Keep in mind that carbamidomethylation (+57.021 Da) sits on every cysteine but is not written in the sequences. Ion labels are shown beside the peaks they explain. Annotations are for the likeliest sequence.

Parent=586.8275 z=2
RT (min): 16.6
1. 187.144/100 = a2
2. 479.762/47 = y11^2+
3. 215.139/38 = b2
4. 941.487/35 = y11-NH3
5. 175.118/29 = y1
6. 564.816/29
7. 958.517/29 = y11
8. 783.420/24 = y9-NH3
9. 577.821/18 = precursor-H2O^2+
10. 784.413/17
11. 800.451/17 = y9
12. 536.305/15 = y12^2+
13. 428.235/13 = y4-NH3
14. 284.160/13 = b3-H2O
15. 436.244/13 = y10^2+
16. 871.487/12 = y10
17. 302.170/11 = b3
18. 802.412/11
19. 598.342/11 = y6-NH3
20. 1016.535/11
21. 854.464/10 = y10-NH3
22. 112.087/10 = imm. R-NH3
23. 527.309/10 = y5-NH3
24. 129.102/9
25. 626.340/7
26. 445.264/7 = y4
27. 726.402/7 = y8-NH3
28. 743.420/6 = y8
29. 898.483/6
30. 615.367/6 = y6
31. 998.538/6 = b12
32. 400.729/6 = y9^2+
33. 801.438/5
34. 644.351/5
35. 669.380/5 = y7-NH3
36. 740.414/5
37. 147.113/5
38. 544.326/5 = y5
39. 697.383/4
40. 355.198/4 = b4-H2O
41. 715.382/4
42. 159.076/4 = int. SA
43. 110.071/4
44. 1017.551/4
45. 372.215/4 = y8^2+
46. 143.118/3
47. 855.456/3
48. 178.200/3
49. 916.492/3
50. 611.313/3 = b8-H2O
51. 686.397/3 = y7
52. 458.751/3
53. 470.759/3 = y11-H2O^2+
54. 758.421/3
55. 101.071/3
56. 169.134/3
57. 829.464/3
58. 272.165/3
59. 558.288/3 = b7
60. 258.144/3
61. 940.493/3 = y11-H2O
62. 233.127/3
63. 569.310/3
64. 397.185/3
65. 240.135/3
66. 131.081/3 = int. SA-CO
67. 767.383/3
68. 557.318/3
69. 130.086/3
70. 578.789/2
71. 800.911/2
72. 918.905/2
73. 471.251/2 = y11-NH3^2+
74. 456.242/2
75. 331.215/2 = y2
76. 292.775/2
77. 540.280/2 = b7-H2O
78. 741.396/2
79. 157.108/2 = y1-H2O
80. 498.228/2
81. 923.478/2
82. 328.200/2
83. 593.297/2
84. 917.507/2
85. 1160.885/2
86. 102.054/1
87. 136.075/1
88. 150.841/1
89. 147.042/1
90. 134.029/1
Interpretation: TLSAGGAAVGGRR [secure, 99%]
Modified residues: none; Molecular formula: C47H85N19O16; Calculated monoisotopic mass: 1171.6422 Da; Residues the ladder does not order: none

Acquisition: Sample conditions: run type: standard. Fragmentation was done with HCD. No biological sample was used; the peptides were synthesised.